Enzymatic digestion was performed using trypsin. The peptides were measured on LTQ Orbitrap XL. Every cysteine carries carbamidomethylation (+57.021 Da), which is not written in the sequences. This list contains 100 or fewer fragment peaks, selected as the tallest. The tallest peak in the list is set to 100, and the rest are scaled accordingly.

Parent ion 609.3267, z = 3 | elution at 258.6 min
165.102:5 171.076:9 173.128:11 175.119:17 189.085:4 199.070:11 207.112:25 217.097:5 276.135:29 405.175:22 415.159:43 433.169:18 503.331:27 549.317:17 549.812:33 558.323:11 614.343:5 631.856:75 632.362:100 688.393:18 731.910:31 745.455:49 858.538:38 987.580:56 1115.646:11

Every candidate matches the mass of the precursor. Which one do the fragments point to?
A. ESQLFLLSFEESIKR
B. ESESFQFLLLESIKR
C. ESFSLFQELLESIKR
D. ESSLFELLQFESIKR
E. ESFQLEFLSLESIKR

It's C: ESFSLFQELLESIKR. Count the b and y ions that match: 3 for A, 5 for B, 10 for C, 4 for D and 5 for E.

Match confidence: 99%
Fragment annotation:
ion	m/z
y1	175.12
y4	503.33
y6	745.46
y7	858.54
y8	987.58
y9	1115.65
y9++	558.32
y10++	631.86
y11++	688.39
y12++	731.91
y9-H2O++	549.32
y9-NH3++	549.81
b2-H2O	199.07
b4-H2O	433.17
a2	189.09
internal FQ	276.14
internal FQE	405.18
y10++ 13C	632.36